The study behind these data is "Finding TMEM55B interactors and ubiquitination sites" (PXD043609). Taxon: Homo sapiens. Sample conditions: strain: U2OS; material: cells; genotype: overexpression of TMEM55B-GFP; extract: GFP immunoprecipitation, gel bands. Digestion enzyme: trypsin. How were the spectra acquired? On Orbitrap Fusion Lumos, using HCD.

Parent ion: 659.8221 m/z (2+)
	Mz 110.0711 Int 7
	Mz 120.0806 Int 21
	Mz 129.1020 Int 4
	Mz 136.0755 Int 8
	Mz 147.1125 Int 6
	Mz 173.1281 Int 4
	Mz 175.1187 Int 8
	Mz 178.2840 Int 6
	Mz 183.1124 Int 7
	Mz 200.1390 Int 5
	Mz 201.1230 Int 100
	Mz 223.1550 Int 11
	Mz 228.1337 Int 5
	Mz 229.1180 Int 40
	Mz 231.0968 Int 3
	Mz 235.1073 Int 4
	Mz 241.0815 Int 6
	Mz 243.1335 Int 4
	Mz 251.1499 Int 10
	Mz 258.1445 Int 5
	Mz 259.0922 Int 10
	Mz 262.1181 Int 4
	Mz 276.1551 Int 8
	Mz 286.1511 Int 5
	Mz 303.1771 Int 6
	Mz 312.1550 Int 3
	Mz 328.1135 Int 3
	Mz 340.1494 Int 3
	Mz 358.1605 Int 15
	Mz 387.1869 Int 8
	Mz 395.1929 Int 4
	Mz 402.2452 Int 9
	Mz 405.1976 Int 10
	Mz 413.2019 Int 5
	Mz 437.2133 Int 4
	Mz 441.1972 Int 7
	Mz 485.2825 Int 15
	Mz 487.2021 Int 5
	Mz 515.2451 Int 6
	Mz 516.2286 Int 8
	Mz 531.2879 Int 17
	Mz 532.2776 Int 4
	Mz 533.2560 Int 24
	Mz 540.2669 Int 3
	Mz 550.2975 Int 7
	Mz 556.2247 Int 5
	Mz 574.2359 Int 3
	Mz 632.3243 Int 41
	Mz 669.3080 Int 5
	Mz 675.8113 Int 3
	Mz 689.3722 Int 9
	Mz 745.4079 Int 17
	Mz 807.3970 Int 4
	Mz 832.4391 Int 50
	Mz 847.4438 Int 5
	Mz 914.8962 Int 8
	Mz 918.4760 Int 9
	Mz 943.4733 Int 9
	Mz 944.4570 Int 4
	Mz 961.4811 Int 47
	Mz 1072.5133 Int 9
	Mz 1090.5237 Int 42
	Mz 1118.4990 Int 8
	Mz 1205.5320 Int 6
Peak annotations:
- y(1) +K, 147.1125
- y(2) +E, 276.1551
- y(3) +E, 405.1976
- y(4) +Q, 533.2560
- y(5) +V, 632.3243
- y(6) +I, 745.4079
- y(7) +S, 832.4391
- y(8) +E, 961.4811
- y(9) +E, 1090.5237
- b(2) +DL, 229.1180
- b(3) +E, 358.1605
- b(4) +E, 487.2021
- b(5) +S, 574.2359
- y(1)-H2O, 129.1020
- y(2)-H2O, 258.1445
- y(3)-H2O, 387.1869
- y(4)-H2O, 515.2451
- y(4)-NH3, 516.2286
- y(8)-H2O, 943.4733
- y(8)-NH3, 944.4570
- y(9)-H2O, 1072.5133
- b(3)-H2O, 340.1494
- b(5)-H2O, 556.2247
- b(6)-H2O, 669.3080
- a(2), 201.1230
- int VQ-CO, 200.1390
- int VQ, 228.1337
- int EE-CO, 231.0968
- int EE-H2O, 241.0815
- int LE, 243.1335
- int EE, 259.0922
Top candidate: DLEESIVQEEK
Confidence: secure, 99%
Runners-up: nothing close
Chemical formula: C55H91N13O24 | Theoretical neutral mass: 1317.6300 Da | Mass error: -0.3 ppm | Intensity explained: 68% | From protein: TBC1 domain family member 2B (TBC1D2B, Q9UPU7) | Location: 263-273 | Neutral mass: 1317.630 Da | Order not shown by the fragments: D1-L2